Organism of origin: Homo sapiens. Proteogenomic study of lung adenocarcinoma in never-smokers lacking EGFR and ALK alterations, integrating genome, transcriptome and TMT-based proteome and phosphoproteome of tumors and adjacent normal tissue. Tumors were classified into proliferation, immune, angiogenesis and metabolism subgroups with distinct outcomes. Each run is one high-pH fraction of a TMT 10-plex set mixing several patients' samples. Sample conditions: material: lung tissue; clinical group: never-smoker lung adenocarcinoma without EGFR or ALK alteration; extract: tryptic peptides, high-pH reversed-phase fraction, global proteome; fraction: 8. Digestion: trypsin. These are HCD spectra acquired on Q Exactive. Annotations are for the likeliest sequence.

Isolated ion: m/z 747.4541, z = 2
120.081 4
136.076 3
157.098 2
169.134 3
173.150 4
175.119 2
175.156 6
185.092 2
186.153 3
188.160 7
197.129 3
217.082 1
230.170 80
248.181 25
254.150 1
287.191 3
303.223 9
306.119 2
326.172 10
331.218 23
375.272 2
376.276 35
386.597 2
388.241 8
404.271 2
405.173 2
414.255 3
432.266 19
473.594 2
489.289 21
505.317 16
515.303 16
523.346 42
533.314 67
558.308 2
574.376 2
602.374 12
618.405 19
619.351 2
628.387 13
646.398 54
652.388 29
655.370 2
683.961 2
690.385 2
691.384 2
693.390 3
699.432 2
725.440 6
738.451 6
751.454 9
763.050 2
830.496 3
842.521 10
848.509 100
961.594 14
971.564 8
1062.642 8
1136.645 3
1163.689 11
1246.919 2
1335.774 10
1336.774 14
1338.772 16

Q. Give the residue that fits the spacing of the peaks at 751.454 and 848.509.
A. The interval measures 97.055 and matches proline (P), residue mass 97.053.

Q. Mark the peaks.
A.
- 120.081: imm(F)
- 169.134: PV-CO internal
- 197.129: PV internal
- 230.170: intact tag
- 303.223: a1
- 326.172: PVE internal
- 331.218: b1
- 376.276: y1
- 404.271: a2
- 414.255: b2-H2O
- 432.266: b2
- 505.317: a3
- 515.303: b3-H2O
- 523.346: y2
- 533.314: b3
- 618.405: a4
- 628.387: b4-H2O
- 646.398: b4
- 652.388: y3
- 725.440: b5-H2O
- 738.451: prec-H2O^2+
- 751.454: y4
- 830.496: y5-H2O
- 842.521: b6
- 848.509: y5
- 961.594: y6
- 971.564: b7
- 1062.642: y7
- 1163.689: y8

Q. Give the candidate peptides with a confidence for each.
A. (+229.16)-TTTLPVEFK(+229.16)
Probability correct: 99%
Could also be: nothing close

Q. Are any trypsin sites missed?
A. None.

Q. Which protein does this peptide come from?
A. CCN family member 2 (CCN2, P29279), residues 298 to 306.